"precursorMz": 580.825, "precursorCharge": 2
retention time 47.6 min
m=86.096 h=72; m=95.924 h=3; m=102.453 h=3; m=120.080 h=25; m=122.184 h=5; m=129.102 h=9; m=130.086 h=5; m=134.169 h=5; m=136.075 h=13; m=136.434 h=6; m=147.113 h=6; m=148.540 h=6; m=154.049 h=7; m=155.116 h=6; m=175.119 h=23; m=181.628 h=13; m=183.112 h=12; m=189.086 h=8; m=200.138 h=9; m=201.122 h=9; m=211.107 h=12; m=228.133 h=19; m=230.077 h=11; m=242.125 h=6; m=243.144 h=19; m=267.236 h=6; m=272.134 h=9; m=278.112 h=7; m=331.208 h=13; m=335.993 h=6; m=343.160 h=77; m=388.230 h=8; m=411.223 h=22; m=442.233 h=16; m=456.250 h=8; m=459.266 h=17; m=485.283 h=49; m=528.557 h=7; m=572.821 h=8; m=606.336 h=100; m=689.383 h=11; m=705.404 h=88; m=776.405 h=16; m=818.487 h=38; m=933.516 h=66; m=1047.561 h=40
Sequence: INDLVFQGVR, probability 99%
Theoretical neutral mass: 1159.6350 Da
Explained intensity: 66%
Observed mass: 1159.635 Da
Assigned peaks: 86.096 imm(L/I); 120.080 imm(F); 175.119 y1; 200.138 a2; 211.107 b2-17; 228.133 b2; 230.077 int ND; 331.208 y3; 343.160 b3; 459.266 y4; 606.336 y5; 705.404 y6; 818.487 y7; 933.516 y8; 1047.561 y9

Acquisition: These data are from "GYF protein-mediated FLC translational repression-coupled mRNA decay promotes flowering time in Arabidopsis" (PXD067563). Sample: Arabidopsis thaliana. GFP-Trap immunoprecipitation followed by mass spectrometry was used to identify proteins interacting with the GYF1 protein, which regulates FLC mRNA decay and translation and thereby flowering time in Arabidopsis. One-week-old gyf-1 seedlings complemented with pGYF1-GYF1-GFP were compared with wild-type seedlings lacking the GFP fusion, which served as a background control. The sample: material: seedlings; time: 1 week old; genotype: gyf-1 complemented with pGYF1-GYF1-GFP; treatment: GFP-Trap pull-down; extract: GFP-Trap immunoprecipitate, on-bead digest. enzyme=trypsin. The fragmentation method was HCD, and the measurements were made on Orbitrap Eclipse.